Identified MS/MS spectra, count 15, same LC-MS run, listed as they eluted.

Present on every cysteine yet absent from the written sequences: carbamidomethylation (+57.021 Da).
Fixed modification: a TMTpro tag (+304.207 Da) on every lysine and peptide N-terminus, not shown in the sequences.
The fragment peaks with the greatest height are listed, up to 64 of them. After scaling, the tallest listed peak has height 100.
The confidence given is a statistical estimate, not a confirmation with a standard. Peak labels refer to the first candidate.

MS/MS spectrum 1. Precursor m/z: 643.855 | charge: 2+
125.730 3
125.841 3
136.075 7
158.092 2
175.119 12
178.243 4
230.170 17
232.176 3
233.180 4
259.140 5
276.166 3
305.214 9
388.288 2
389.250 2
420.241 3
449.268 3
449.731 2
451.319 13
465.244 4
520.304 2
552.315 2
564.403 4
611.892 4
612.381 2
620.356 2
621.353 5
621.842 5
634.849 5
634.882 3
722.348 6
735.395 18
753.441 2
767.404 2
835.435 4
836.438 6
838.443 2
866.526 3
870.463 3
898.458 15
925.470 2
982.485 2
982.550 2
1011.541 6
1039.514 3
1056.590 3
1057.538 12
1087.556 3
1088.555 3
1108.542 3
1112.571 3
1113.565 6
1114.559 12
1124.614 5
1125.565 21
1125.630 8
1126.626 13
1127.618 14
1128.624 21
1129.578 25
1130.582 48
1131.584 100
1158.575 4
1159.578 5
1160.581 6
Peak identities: b5 735.395, b6 898.458, y1 175.119, intact tag 305.214, immonium Y 136.075, b7 1011.541, precursor-H2O++ 634.849, y2-NH3 259.140, b4 621.353, a6 870.463, y2 276.166, b2 449.268, y6 767.404, b3 520.304, y8 925.470, y7 838.443, y4 552.315, y3 389.250, y1-NH3 158.092
Interpretation: GSATNYITR - 99%
Source protein: Pescadillo homolog (PES1, O00541)
Residues: 12-20
Protein's organism: Homo sapiens
Measured neutral mass: 1285.695 Da

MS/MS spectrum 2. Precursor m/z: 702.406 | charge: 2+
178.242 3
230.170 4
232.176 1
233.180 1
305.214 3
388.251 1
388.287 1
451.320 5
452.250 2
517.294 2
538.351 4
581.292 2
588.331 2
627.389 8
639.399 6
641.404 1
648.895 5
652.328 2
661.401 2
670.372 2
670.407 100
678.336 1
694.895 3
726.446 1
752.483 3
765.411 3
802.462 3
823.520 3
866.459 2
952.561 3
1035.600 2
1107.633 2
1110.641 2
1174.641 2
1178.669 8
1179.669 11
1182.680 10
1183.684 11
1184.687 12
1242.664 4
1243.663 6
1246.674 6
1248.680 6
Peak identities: precursor-CH4SO++ 670.407, y3 639.399, y1 451.320, y2 538.351, y5 823.520, intact tag 305.214, y6 952.561, b5-CH4SO 802.462, b4 765.411, y4 752.483, b2 581.292, b3 652.328, b3-CH4SO 588.331, b2-CH4SO 517.294, b1 452.250, b5 866.459
Interpretation: M(ox)EALTSK - 90%
Source protein: Prolyl 4-hydroxylase subunit alpha-2 (P4HA2, O15460)
Residues: 65-71
Protein's organism: Homo sapiens
Measured neutral mass: 1402.797 Da

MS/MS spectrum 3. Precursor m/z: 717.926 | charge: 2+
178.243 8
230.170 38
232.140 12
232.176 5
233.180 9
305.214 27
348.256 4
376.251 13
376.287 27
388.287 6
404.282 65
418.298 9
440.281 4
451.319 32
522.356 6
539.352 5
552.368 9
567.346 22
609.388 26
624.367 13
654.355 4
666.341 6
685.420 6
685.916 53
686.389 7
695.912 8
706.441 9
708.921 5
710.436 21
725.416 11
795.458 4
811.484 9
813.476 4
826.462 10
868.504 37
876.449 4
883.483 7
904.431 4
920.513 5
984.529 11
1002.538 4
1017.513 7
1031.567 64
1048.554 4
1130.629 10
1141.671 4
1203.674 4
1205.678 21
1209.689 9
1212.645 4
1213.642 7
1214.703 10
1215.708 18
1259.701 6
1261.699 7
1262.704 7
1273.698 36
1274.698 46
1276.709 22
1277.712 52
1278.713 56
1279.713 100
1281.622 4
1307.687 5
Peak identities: b1 404.282, y7 1031.567, y6 868.504, y1 451.319, intact tag 305.214, a1 376.287, y3 609.388, b2 567.346, y4 710.436, b3 624.367, b4 725.416, b7 984.529, b5 826.462, y2 552.368, y5 811.484, b6 883.483, precursor-H2O++ 708.921, a2 539.352
Interpretation: VYGTTGTK - 99%
Source protein: Pre-mRNA 3'-end-processing factor FIP1 (FIP1L1, Q6UN15)
Residues: 128-135
Protein's organism: Homo sapiens
Measured neutral mass: 1433.837 Da

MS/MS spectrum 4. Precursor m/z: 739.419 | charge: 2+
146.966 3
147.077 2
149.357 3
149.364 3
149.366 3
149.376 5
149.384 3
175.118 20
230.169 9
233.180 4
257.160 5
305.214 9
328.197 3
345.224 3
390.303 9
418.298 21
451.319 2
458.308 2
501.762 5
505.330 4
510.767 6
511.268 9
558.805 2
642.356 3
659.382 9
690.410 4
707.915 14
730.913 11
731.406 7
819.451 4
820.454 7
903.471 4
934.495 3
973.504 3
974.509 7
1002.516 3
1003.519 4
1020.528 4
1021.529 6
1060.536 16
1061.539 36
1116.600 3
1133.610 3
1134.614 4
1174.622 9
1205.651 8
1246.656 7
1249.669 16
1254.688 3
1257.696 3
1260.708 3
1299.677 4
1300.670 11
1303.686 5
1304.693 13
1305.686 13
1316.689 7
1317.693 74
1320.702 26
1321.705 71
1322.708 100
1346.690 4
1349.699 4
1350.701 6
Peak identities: b1 418.298, y1 175.118, y10 1060.536, a1 390.303, intact tag 305.214, y6 659.382, y2-NH3 257.160, b5 819.451, b2 505.330, b7 1020.528, b4 690.410, b8 13C 1134.614, y9 973.504, y3 345.224, y3-NH3 328.197, b8 1133.610, y6-NH3 642.356, b7-H2O 1002.516, y4 458.308
Interpretation: ISANENSLAVR - 99%
Source protein: LIM domain and actin-binding protein 1 (LIMA1, Q9UHB6)
Residues: 325-335
Protein's organism: Homo sapiens
Measured neutral mass: 1476.823 Da

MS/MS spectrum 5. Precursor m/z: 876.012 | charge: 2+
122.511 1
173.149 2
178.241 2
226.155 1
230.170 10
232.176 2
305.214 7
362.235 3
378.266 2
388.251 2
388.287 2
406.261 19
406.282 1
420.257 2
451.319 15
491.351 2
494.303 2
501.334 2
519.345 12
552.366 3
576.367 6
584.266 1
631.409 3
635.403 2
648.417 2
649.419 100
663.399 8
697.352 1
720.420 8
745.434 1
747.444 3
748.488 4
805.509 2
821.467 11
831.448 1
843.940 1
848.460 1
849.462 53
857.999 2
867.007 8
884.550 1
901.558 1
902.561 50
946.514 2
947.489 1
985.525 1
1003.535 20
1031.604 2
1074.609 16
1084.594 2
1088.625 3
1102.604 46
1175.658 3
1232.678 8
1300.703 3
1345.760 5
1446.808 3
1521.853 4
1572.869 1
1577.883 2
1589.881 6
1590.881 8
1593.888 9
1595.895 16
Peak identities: y3 649.419, b6 849.462, y6 902.561, b9 1102.604, b8 1003.535, b1 406.261, a9 1074.609, y1 451.319, b2 519.345, a6 821.467, b5 720.420, b4 663.399, precursor-H2O++ 867.007, y10 1232.678, intact tag 305.214, b3 576.367, y11 1345.760, y4 748.488, y3-H2O 631.409, b11 1300.703, y9 1175.658, y8 1088.625, y2 552.366, a2 491.351, y5 805.509, b7 946.514, y7 1031.604, a4 635.403, b9-H2O 1084.594, a1 378.266, b2-H2O 501.334, b8-H2O 985.525, b6-H2O 831.448, y6-H2O 884.550
Interpretation: TIGSGEPGVPTK - 99%
Source protein: RNA-binding protein 26 (RBM26, Q5T8P6)
Residues: 493-504
Protein's organism: Homo sapiens
Measured neutral mass: 1750.009 Da

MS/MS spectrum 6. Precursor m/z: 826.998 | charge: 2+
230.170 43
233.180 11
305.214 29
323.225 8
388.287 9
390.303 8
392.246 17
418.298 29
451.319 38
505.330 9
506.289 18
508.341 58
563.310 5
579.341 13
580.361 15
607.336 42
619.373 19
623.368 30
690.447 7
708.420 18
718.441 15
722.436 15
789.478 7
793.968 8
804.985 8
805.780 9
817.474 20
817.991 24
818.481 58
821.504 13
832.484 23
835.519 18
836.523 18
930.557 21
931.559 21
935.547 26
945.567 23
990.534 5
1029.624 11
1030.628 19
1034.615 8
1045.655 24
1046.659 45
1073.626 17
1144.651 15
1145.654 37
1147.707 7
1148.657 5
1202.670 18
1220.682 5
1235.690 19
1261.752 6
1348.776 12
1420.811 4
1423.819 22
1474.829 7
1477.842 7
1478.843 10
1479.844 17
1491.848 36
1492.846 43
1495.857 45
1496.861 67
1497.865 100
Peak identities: precursor-NH3++ 818.481, y1 451.319, intact tag 305.214, b1 418.298, y5 935.547, precursor-H2O++ 817.991, b6 945.567, b5 832.484, y8 1235.690, b3 619.373, y3 708.420, b8 1202.670, b7 1073.626, b4 718.441, y2 580.361, y4 821.504, b2 505.330, a1 390.303, y6 1034.615, a4 690.447, y7 1148.657
Interpretation: LSNVNLQEK - 99%
Source protein: Nucleolar complex protein 2 homolog (NOC2L, Q9Y3T9)
Residues: 508-516
Protein's organism: Homo sapiens
Measured neutral mass: 1651.981 Da
Looks chimeric with: SNTPILVDGK (2+), giving b2 506.289, y2 508.341, b3 607.336, y3 623.368, y4 722.436, b5 817.474, y5 835.519, b6 930.557, b7 1029.624, y7 1045.655, b8 1144.651

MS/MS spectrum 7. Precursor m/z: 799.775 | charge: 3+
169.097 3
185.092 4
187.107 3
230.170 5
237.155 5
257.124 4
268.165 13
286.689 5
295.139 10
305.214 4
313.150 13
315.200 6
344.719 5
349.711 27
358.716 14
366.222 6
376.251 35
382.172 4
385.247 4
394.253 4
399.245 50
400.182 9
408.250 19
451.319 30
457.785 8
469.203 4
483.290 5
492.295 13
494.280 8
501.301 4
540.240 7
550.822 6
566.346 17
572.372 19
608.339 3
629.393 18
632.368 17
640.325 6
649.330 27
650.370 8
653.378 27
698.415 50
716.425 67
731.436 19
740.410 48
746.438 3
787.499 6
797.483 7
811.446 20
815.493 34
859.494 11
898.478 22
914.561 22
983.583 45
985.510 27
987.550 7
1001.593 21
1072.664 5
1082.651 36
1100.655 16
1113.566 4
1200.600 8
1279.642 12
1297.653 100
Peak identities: y10 1297.653, b5 716.425, b5-H2O 698.415, y4 740.410, b8-H2O 983.583, b9-H2O 1082.651, b1 376.251, b6 815.493, y1 451.319, y3 653.378, y7 985.510, y10++ 649.330, b7 914.561, y6 898.478, b8 1001.593, y5 811.446, b3 572.372, b4 629.393, y2 566.346, b9 1100.655, PSQ internal 313.150, y10-H2O 1279.642, PSQ-H2O internal 295.139, PSQS internal 400.182, y9 1200.600, b6-H2O 797.483, a6 787.499, y10-H2O++ 640.325, a9 1072.664, y8 1113.566, intact tag 305.214, PS internal 185.092, VVSV internal 385.247, SV-H2O internal 169.097, SV internal 187.107
Interpretation: APVGSVVSVPSQSSASSDK - 99%
Source protein: Arf-GAP domain and FG repeat-containing protein 1 (AGFG1, P52594)
Residues: 355-373
Protein's organism: Homo sapiens
Measured neutral mass: 2396.303 Da

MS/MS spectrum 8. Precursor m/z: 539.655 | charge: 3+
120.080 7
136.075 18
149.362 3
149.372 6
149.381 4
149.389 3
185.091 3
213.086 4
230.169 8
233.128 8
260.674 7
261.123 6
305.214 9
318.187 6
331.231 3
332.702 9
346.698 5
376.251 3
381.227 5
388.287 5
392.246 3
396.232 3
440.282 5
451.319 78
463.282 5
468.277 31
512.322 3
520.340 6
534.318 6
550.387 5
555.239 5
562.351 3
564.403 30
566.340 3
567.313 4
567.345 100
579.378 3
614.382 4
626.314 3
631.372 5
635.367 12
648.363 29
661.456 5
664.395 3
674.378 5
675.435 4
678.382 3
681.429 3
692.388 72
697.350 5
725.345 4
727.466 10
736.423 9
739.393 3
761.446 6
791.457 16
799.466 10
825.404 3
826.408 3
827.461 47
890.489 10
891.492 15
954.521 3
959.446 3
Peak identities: y1 451.319, y2 564.403, b4 648.363, immonium Y 136.075, b6 890.489, y3 727.466, intact tag 305.214, b3 534.318, b5 761.446, b2 463.282, b1 392.246
Interpretation: SAANLEYLK - 99%
Measured neutral mass: 1615.943 Da

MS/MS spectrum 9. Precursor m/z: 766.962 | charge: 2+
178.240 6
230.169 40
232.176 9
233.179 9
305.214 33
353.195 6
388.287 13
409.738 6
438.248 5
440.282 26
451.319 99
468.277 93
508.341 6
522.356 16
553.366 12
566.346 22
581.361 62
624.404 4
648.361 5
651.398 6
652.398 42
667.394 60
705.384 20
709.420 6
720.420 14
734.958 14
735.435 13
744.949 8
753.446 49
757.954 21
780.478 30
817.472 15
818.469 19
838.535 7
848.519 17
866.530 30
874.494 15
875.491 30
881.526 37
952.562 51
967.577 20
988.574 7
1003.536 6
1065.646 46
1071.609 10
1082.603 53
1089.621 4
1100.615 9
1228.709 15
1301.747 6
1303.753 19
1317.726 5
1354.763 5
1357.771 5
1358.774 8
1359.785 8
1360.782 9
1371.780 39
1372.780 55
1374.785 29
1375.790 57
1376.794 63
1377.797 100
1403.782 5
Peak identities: y1 451.319, b1 468.277, b2 581.361, y3 667.394, b7 1082.603, y6 952.562, b4 753.446, y7 1065.646, b3 652.398, y5 881.526, intact tag 305.214, y4 780.478, b5 866.530, a1 440.282, y2 566.346, precursor-H2O++ 757.954, b6 967.577, b5-H2O 848.519, b4-H2O 735.435, a2 553.366, a5 838.535, a3 624.404
Interpretation: YIATITDK - 99%
Measured neutral mass: 1531.909 Da

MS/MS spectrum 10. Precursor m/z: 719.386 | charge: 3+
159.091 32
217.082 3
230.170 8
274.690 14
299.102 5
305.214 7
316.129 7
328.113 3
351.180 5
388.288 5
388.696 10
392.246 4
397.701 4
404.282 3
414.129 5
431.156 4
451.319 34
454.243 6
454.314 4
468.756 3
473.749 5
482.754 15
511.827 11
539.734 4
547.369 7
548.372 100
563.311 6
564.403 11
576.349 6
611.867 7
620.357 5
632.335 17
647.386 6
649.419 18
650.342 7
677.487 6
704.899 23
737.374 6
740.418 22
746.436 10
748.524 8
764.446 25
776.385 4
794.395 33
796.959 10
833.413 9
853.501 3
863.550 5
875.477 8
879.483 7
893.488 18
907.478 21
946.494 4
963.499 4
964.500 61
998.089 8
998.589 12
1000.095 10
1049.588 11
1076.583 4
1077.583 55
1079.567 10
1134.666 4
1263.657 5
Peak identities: y2 548.372, b9 964.500, b10 1077.583, y1 451.319, b7 794.395, immonium W 159.091, y4 764.446, b8 907.478, y5 893.488, y3 649.419, b5-H2O 632.335, y2++ 274.690, a10 1049.588, y6 1079.567, y4-H2O 746.436, y5-H2O 875.477, intact tag 305.214, b5 650.342, WE internal 316.129, a8 879.483, b6 737.374, b4 563.311, b11 1263.657, WED internal 431.156, b1 392.246, b9-H2O 946.494, b7-H2O 776.385, DT internal 217.082
Interpretation: SGGGSSGLGLWEDTPK - 99%
Source protein: GRB10-interacting GYF protein 1 (GIGYF1, O75420)
Residues: 831-846
Protein's organism: Homo sapiens
Measured neutral mass: 2155.136 Da
Looks chimeric with: KAVDEAADALLK (3+), giving y2 564.403, y3 677.487, y4 748.524, y5 863.550, y8 1134.666

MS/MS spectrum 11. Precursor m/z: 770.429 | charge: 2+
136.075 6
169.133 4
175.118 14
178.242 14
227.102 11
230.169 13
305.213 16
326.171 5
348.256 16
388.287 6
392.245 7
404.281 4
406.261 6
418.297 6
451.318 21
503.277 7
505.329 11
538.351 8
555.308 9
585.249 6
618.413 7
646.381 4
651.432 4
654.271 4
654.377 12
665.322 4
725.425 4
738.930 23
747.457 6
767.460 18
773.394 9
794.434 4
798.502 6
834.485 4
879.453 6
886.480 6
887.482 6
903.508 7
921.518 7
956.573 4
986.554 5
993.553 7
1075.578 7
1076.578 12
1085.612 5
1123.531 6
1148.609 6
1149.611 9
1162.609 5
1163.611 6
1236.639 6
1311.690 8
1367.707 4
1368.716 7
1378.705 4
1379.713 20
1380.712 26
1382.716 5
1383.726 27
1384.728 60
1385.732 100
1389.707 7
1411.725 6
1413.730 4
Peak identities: b4 767.460, intact tag 305.213, y1 175.118, b3 654.377, y6 773.394, b2 555.308, b1 392.245, b6 993.553, y7 13C 887.482, immonium Y 136.075, y9 1148.609, y7 886.480
Interpretation: SYVLPEVICR - 90%
Source protein: DNA polymerase epsilon catalytic subunit A (POLE, Q07864)
Residues: 2150-2159
Protein's organism: Homo sapiens
Measured neutral mass: 1538.843 Da

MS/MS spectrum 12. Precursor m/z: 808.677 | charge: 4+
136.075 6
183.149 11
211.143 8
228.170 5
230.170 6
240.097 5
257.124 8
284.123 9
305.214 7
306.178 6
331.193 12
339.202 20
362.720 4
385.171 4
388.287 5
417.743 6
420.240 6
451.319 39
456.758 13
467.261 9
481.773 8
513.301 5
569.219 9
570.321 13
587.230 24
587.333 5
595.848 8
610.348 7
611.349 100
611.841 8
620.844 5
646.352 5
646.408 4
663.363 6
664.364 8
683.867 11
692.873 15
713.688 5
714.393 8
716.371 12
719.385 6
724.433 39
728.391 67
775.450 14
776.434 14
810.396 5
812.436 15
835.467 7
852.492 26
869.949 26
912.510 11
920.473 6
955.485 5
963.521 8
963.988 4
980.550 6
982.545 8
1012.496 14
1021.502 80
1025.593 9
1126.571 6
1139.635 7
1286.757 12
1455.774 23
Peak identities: y2 611.349, b17++ 1021.502, b11++ 728.391, y3 724.433, y1 451.319, b14++ 869.949, y4 852.492, PADTSD internal 587.230, b11 1455.774, PLQ internal 339.202, b13++ 812.436, b10++ 692.873, b4 775.450, b17-H2O++ 1012.496, b5++ 456.758, b7++ 570.321, PL-CO internal 183.149, b5 912.510, b10-H2O++ 683.867, PAD internal 284.123, b6 1025.593, PLQQ internal 467.261, PL internal 211.143, b9++ 664.364, QQ internal 257.124, y7++ 595.848, b8-H2O++ 611.841, y5-NH3 963.521, y4-NH3 835.467, intact tag 305.214, b7 1139.635, b19++ 1126.571, y5 980.550, b11-H2O++ 719.385, y2++ 306.178, b15++ 920.473, b1 420.240, b6++ 513.301, b8++ 620.844, y7-NH3++ 587.333, b3 646.408, y3++ 362.720, PADT internal 385.171, b16++ 963.988
Interpretation: DIIEHLNTSGAPADTSDPLQQICK - 99%
Source protein: Nuclear pore glycoprotein p62 (NUP62, P37198)
Residues: 453-476
Protein's organism: Homo sapiens
Measured neutral mass: 3230.679 Da

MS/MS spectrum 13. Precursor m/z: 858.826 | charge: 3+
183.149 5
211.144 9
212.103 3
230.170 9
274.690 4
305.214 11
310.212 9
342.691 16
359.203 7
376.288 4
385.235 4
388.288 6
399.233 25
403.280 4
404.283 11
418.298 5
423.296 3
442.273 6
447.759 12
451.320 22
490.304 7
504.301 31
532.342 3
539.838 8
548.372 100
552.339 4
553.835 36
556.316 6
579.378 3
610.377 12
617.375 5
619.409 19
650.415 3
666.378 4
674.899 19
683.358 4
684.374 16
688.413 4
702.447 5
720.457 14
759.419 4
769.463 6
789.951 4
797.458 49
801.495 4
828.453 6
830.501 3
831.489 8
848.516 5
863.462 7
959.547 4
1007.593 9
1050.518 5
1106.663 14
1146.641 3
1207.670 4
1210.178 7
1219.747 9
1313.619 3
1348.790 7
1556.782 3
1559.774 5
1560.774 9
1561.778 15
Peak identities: y1 451.320, intact tag 305.214, b1 404.283, b5 831.489, b4 702.447, b6 959.547, a1 376.288, b2 532.342
Interpretation: VQGLEQAVDNFEGKK - 85%; else none of these - 15%
Source protein: BAG family molecular chaperone regulator 3 (BAG3, O95817)
Residues: 432-446
Protein's organism: Homo sapiens
Measured neutral mass: 2573.456 Da

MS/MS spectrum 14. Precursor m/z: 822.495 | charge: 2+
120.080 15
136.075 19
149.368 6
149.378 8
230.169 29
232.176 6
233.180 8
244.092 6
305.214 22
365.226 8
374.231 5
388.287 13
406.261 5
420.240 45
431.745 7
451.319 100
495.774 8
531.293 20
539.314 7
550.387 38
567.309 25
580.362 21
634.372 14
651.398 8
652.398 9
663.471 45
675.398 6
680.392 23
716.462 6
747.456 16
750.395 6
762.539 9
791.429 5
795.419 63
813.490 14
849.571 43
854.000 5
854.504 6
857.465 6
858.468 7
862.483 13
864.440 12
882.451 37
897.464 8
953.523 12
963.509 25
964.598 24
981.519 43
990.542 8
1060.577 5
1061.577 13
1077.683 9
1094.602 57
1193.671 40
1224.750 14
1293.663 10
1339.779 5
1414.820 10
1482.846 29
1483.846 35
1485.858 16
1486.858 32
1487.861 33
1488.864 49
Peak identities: y1 451.319, b4 795.419, b7 1094.602, y3 663.471, b1 420.240, b6 981.519, y5 849.571, b8 1193.671, y2 550.387, b5 882.451, b6-H2O 963.509, b2 567.309, y6 964.598, b3 680.392, intact tag 305.214, immonium F 120.080, y8 1224.750, precursor-H2O++ 813.490, a6 953.523, b5-H2O 864.440, y7 1077.683, a3 652.398, y4 762.539, a2 539.314
Interpretation: DFIDSVLVK - 99%
Source protein: TOM1-like protein 2 (TOM1L2, Q6ZVM7)
Residues: 93-101
Protein's organism: Homo sapiens
Measured neutral mass: 1642.975 Da

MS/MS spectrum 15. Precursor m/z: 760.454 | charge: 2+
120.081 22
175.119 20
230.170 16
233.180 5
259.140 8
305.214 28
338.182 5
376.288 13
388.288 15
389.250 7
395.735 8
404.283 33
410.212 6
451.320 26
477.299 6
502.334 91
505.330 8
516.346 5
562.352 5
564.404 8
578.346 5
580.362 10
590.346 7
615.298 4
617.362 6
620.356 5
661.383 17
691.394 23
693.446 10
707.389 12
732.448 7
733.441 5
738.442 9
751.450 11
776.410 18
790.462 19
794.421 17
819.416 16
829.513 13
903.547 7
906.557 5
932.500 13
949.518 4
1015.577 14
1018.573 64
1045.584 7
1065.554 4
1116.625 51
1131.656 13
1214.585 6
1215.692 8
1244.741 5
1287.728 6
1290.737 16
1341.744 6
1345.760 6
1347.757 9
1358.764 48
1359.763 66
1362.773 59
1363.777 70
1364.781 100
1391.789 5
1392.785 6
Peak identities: y4 502.334, b7 1018.573, y10 1116.625, b1 404.283, intact tag 305.214, b4 691.394, y1 175.119, b5 790.462, y9 1015.577, y7 829.513, b8 1131.656, a1 376.288, precursor-H2O++ 751.450, b2 505.330, y2-NH3 259.140, b6 903.547, y3 389.250, y5 617.362, b3 562.352, b9 1244.741
Interpretation: VTGEVLDILTR - 99%
Source protein: Flotillin-1 (FLOT1, O75955)
Residues: 393-403
Protein's organism: Homo sapiens
Measured neutral mass: 1518.893 Da

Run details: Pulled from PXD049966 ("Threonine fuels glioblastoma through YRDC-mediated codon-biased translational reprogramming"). The sample originates from Homo sapiens. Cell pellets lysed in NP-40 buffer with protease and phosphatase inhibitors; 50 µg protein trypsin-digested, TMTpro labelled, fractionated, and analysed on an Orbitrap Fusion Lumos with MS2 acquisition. Digestion of the proteins employed trypsin. Instrument: Orbitrap Fusion Lumos, HCD.